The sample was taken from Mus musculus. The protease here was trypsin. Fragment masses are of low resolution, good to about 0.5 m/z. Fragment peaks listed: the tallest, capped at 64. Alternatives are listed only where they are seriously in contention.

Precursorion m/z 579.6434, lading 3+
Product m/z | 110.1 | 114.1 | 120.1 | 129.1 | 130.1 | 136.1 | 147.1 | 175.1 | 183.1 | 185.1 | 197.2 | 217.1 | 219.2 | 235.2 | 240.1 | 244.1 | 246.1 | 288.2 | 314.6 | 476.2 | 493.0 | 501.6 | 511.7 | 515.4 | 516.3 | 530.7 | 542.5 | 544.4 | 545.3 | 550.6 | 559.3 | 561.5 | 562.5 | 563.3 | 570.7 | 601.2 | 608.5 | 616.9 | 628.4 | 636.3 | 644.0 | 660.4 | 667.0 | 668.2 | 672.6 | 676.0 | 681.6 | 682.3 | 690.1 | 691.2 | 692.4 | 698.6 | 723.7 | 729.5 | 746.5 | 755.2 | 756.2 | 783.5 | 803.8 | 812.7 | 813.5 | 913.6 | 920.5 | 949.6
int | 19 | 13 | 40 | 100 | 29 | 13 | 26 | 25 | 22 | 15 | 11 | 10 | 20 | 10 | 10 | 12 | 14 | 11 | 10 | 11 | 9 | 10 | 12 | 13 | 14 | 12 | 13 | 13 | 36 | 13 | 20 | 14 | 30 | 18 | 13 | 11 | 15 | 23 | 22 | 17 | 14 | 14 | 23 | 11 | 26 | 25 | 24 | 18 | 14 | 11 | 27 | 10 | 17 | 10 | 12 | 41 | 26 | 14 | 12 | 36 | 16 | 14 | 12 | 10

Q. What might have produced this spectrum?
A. {"KVLSNM(ox)GAHFGGYLVK": 0.99}

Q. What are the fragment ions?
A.
ion	m/z
Imm-H	110.1
Imm-F	120.1
y1-H2O	129.1
Imm-Y	136.1
y1	147.1
y2	246.1
b5 or b10-H2O(2+)	542.5
b12(2+)	608.5
y6	636.3
b13(2+) or y13-H2O(2+)	690.1
y14(2+)	755.2
y7	783.5
y8	920.5